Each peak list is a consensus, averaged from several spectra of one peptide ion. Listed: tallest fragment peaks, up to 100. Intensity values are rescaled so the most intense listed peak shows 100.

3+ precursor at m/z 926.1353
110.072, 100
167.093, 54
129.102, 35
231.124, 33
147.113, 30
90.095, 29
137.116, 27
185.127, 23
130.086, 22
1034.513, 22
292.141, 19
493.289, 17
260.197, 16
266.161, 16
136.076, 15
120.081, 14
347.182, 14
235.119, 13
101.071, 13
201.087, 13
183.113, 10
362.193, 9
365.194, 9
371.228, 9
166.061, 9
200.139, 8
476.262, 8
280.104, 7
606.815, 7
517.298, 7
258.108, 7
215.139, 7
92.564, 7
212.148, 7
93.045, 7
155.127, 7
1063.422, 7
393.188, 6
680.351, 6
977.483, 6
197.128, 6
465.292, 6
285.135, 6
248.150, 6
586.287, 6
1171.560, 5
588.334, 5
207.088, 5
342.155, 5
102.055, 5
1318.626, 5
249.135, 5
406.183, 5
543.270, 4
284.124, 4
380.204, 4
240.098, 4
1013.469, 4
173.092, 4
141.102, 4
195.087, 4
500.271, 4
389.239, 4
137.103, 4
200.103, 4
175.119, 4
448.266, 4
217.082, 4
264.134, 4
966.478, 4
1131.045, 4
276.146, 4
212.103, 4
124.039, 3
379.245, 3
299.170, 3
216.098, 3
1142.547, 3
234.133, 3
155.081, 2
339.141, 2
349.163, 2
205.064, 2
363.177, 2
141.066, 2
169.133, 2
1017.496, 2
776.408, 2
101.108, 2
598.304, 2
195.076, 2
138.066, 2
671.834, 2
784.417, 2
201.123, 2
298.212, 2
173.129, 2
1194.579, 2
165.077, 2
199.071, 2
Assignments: 147.113: y1 +K; 260.197: y2 +I; 389.239: y3 +E; 517.298: y4 +Q; 588.334: y5 +A; 776.408: y7 +ST; 977.483: y10 +GSG; 1034.513: y11 +G; 1171.560: y12 +H; 586.287: y12++; 1318.626: y13 +F; 1142.547: y21++; 266.161: b2 +KH; 380.204: b3 +N; 493.289: b4 +L; 784.417: b6 +PH[Carbamidomethyl]; 606.815: b10++; 680.351: b11++ +F; 1194.579: b22++; 129.102: y1-H2O; 130.086: y1-NH3; 371.228: y3-H2O; 500.271: y4-NH3; 1017.496: y11-NH3; 248.150: b2-H2O; 249.135: b2-NH3; 362.193: b3-H2O; 363.177: b3-NH3; 476.262: b4-NH3; 598.304: b10-NH3++; 671.834: b11-NH3++; 101.108: a1; 465.292: a4; 339.141: int(HGGS); 342.155: int(FHG); 365.194: int(HNL); 406.183: int(PH[Carbamidomethyl]N); 101.071: immonium Q; 102.055: immonium E; 110.072: immonium H; 120.081: immonium F
Best hit: KHNLPH[Carbamidomethyl]NSLNFVFHGGSGSTAQEIK [99%]
Formula: C122H186N38O37; Calculated mass: 2775.3841 Da; Bond coverage: 16 of 24; Protein's organism: Escherichia coli; Order not fixed by the main ion series: K1-H2, P5-H6, N7-N10, G16-G18, S19-T20

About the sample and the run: Organism(s): Escherichia coli. The method of fragmentation was HCD.